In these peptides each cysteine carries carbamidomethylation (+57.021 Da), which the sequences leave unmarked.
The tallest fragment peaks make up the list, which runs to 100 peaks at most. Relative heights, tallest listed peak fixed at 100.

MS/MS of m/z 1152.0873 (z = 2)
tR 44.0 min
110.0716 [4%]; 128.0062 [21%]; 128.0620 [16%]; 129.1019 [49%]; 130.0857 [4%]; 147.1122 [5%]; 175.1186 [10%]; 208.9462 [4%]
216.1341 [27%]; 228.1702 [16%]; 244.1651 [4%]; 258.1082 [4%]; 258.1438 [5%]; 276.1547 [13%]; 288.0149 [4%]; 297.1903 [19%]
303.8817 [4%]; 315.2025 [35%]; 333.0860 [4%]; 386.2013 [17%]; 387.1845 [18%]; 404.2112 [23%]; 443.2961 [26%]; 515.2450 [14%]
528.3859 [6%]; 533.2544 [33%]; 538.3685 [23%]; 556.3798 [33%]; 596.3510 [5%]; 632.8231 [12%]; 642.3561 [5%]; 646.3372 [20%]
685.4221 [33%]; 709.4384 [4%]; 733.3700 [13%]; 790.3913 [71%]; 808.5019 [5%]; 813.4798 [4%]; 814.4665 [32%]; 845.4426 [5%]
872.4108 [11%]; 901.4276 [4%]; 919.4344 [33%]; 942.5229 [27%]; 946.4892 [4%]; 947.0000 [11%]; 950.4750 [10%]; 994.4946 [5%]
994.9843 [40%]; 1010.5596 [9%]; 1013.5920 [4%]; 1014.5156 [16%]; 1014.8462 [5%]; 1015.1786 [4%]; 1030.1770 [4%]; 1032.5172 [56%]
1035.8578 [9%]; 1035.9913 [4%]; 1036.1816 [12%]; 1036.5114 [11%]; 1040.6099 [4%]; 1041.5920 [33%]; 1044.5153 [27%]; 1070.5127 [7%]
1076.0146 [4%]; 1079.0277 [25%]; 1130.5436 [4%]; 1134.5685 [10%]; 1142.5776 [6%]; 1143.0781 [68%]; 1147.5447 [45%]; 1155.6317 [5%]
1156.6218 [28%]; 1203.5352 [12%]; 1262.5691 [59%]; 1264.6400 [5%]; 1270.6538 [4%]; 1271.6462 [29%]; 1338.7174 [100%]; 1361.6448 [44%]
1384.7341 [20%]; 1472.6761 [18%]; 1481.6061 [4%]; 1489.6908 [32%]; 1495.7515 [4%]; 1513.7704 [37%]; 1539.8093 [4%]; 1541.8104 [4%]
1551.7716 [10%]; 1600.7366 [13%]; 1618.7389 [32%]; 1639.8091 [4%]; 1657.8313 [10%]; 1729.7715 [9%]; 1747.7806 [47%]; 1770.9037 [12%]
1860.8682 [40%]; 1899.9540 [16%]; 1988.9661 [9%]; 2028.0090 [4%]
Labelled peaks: 147.1122 is y1 | 276.1547 is y2 | 404.2112 is y3 | 533.2544 is y4 | 646.3372 is y5 | 733.3700 is y6 | 790.3913 is y7 | 919.4344 is y8 | 1032.5172 is y9 | 1147.5447 is y10 | 1262.5691 is y11 | 1361.6448 is y12 | 1489.6908 is y13 | 1618.7389 is y14 | 1747.7806 is y15 | 1860.8682 is y16 | 1988.9661 is y17 | 994.9843 is y17²⁺ | 1044.5153 is y18²⁺ | 216.1341 is b2 | 315.2025 is b3 | 443.2961 is b4 | 556.3798 is b5 | 685.4221 is b6 | 814.4665 is b7 | 942.5229 is b8 | 1041.5920 is b9 | 1156.6218 is b10 | 1271.6462 is b11 | 1384.7341 is b12 | 1513.7704 is b13 | 1657.8313 is b15 | 1770.9037 is b16 | 1899.9540 is b17 | 950.4750 is b17²⁺ | 2028.0090 is b18 | 1014.5156 is b18²⁺ | 1079.0277 is b19²⁺ | 129.1019 is y1-H2O | 130.0857 is y1-NH3 | 258.1438 is y2-H2O | 386.2013 is y3-H2O | 387.1845 is y3-NH3 | 515.2450 is y4-H2O | 901.4276 is y8-H2O | 1472.6761 is y13-NH3 | 1600.7366 is y14-H2O | 1729.7715 is y15-H2O | 297.1903 is b3-H2O | 538.3685 is b5-H2O | 1495.7515 is b13-H2O | 1639.8091 is b15-H2O | 1070.5127 is b19-NH3²⁺ | 528.3859 is a5 | 1013.5920 is a9 | 1143.0781 is prec-H2O²⁺ | 228.1702 is int KV | 258.1082 is int Q[+0.9840]Q
Possible peptides:
1) SKVKLEQ[+0.9840]QVDDLEGSLEQEK (98%)
Calculated monoisotopic mass: 2302.1540 Da | Error: +2.6 ppm | Matched intensity: 79% | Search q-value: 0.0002 | Protein match: Myosin-6 (MYH6, P13533) | Species: Homo sapiens | Neutral mass: 2302.160 Da | Residues whose order the peaks leave open: S1-K2

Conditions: Sample organism: Homo sapiens. Conditions of this sample: material: right atrium biopsy; clinical group: mitral valve regurgitation; fraction: 3. Digested with trypsin. Fragmentation by HCD; spectra measured on Q Exactive.